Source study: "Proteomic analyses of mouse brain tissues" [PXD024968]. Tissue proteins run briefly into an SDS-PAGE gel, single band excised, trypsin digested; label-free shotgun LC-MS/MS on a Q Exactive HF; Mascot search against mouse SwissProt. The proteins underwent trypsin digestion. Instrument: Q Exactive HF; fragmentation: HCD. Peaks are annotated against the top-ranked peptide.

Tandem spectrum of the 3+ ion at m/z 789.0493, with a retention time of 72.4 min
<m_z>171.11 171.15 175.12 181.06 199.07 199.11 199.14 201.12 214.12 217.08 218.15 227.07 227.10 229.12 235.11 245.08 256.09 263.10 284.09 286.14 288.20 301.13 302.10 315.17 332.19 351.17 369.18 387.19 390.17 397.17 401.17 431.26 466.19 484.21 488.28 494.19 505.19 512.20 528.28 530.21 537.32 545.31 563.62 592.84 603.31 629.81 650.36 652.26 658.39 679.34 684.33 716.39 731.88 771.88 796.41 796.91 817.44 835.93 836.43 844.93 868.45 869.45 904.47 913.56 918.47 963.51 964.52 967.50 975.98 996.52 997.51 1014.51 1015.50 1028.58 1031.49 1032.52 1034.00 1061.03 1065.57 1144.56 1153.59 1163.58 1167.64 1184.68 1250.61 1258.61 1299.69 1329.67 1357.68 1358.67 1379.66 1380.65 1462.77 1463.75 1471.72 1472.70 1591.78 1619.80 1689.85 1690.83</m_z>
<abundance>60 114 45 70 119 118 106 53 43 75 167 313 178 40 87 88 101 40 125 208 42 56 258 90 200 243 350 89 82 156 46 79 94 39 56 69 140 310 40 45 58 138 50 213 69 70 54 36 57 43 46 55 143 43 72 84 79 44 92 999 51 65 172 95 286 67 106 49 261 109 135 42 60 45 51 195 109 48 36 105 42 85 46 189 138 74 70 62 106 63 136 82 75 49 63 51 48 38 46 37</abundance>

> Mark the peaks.
218.15 y2+ +AK
332.19 y3+ +N
431.26 y4+ +V
545.31 y5+ +N
658.39 y6+ +I
913.56 y8+ +RV
1028.58 y9+ +D
1184.68 y11+ +GV
592.84 y11++
1299.69 y12+ +D
650.36 y12++
1462.77 y13+ +Y
731.88 y13++
796.41 y14++ +E
844.93 y15++ +P
918.47 y16++ +F
975.98 y17++ +D
1032.52 y18++ +L
1061.03 y19++ +G
245.08 b2+ +ED
302.10 b3+ +G
530.21 b5+ +LD
201.12 y2-NH3+
315.17 y3-NH3+
528.28 y5-NH3+
1167.64 y11-NH3+
835.93 y15-H2O++
836.43 y15-NH3++
227.07 b2-H2O+
284.09 b3-H2O+
397.17 b4-H2O+
512.20 b5-H2O+
217.08 a2+
171.11 int GL
199.11 int PE-CO
214.12 int NV
227.10 int PE
229.12 int LD
235.11 int DF-CO
263.10 int DF
286.14 int DGL
390.17 int PEY
401.17 int DGLD
505.19 int PEYD
796.91 y14++ 13C

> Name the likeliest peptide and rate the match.
EDGLDFPEYDGVDRVINVNAK (0.99)

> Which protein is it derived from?
Calsequestrin-1 (Casq1, O09165), residues 35 to 55.